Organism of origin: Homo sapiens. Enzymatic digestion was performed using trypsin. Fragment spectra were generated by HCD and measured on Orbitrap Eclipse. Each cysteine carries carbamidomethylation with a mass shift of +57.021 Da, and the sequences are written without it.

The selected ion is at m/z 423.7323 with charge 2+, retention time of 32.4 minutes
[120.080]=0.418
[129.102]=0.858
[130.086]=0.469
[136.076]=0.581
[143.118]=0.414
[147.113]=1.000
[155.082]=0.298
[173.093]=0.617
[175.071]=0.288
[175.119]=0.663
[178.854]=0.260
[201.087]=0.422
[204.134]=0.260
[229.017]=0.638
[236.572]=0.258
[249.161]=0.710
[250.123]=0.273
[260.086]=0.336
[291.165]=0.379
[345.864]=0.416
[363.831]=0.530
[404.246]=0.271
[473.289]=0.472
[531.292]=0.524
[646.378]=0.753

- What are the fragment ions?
  y1 (147.11); y1-H2O (129.10); y6 (646.38); a2 (173.09); y1-NH3 (130.09); b2 (201.09); y3 (291.17); y4 (404.25); y2 (204.13)

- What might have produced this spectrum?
  1. AELEISGK, 99%

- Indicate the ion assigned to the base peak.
  The ion y1 gives the peak at m/z 147.113; it corresponds to the last residue (K), charge 1+.

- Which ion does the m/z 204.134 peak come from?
  What appears at m/z 204.134 is y2, namely the last 2 residues (GK), charge 1+.

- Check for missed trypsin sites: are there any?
  No missed cleavages.